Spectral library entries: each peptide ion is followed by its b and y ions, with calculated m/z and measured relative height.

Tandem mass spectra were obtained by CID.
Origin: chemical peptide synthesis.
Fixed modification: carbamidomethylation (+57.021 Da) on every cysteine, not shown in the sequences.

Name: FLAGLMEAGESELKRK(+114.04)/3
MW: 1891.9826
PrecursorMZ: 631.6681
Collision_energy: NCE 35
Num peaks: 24
261.160 130 b2
329.722 20 y4(2+)
332.197 30 b3
389.218 30 b4
394.243 10 y5(2+)
417.257 20 y2
437.759 30 y6(2+)
502.302 70 b5
530.791 40 y8(2+)
545.352 80 y3
566.309 80 y9(2+)
658.436 30 y4
696.351 330 y11(2+)
752.893 100 y12(2+)
762.385 40 b7
781.404 220 y13(2+)
787.478 30 y5
816.922 999 y14(2+)
833.423 70 b8
873.464 110 y15(2+)
874.510 40 y6
890.444 30 b9
1003.553 10 y7
1019.487 10 b10

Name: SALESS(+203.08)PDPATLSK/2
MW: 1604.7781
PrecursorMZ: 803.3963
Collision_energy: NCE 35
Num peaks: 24
234.145 40 y2
272.160 40 b3
347.229 90 y3
401.203 150 b4
414.727 10 y8(2+)
448.277 70 y4
488.235 150 b5
519.314 20 y5
559.782 30 y9(2+)
603.298 30 y10(2+)
616.366 210 y6
667.820 50 y11(2+)
724.362 100 y12(2+)
731.393 70 y7
759.880 110 y13(2+)
778.346 30 b6
828.446 999 y8
875.399 10 b7
990.426 90 b8
1118.558 70 y9
1205.590 120 y10
1334.632 20 y11
1372.648 20 b12
1459.680 10 b13

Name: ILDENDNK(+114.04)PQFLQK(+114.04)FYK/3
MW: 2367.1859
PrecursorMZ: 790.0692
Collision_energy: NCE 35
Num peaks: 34
227.175 20 b2
310.176 40 y2
342.202 70 b3
457.245 100 y3
471.245 60 b4
528.751 20 b8(2+)
544.300 40 y7(2+)
577.278 10 b9(2+)
585.288 40 b5
608.330 10 y8(2+)
641.307 30 b10(2+)
656.856 649 y9(2+)
699.382 160 y4
700.315 140 b6
714.841 370 b11(2+)
771.383 110 b12(2+)
777.925 160 y10(2+)
814.358 30 b7
827.441 240 y5
834.946 300 y11(2+)
892.460 190 y12(2+)
940.525 230 y6
949.481 240 y13(2+)
956.482 80 b14(2+)
1014.003 280 y14(2+)
1030.016 30 b15(2+)
1056.496 280 b8
1071.516 999 y15(2+)
1087.594 120 y7
1111.547 80 b16(2+)
1128.058 280 y16(2+)
1215.652 20 y8
1281.607 20 b10
1312.705 200 y9

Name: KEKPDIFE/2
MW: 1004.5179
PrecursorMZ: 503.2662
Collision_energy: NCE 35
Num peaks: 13
148.060 125 y1
258.145 62 b2
295.129 749 y2
386.240 250 b3
408.213 219 y3
429.740 999 b7(2+)
439.219 125 y7(2+)
598.320 250 b5
620.293 406 y5
711.404 749 b6
748.388 250 y6
858.472 375 b7
877.430 562 y7

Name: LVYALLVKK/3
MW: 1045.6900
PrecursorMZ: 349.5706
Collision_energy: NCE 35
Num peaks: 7
213.160 90 b2
336.244 10 y6(2+)
374.276 10 y3
417.776 999 y7(2+)
467.310 210 y8(2+)
487.360 50 y4
600.444 30 y5